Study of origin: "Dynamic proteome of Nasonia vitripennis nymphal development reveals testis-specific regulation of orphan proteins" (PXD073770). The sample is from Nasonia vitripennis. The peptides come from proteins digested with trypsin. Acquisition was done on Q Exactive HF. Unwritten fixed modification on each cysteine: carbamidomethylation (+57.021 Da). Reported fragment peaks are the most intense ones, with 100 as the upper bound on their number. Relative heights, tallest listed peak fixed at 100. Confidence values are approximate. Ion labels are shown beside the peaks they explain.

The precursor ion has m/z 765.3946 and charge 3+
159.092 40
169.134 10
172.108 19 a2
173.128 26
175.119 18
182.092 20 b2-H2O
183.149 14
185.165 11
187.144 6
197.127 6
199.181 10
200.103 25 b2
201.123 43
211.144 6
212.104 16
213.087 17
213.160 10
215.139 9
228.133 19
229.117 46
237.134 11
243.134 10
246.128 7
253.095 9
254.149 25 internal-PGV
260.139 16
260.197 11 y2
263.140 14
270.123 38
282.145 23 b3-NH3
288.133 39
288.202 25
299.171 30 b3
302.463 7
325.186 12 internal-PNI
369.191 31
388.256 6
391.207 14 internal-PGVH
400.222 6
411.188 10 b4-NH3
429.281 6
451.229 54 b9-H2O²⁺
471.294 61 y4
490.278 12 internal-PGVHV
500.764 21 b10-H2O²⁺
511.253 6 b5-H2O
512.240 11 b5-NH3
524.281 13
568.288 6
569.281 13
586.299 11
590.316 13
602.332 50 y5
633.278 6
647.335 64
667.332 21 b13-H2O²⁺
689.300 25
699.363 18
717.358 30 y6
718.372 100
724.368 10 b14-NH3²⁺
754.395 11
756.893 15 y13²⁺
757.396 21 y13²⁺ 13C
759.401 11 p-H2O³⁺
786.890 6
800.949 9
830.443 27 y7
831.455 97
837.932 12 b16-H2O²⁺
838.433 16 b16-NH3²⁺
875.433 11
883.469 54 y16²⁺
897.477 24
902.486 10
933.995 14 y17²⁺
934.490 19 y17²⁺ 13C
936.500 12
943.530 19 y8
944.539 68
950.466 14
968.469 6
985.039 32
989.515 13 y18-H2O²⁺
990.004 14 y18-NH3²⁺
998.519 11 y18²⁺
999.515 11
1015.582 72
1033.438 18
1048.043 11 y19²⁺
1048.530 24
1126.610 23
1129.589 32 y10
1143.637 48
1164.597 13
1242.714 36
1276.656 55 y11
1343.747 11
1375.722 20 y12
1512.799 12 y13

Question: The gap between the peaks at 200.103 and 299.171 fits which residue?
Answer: Delta = 99.068; match: valine (V) (residue mass 99.068).

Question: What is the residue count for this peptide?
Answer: 21 residues in total.

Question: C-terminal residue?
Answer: Lysine, symbol K.

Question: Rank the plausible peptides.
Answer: QAVETPGVHVFGELLDMPNIK (confidence 90%)
Probable co-eluting peptide: WTVQALLAGSDQLK [z=2] - b2 at 288.133 | y3 at 388.256 | b5 at 586.299 | y5 at 590.316 | y6 at 647.335 | y7 at 718.372 | y8 at 831.455 | y9 at 944.539 | y10 at 1015.582 | y11 at 1143.637 | y13 at 1343.747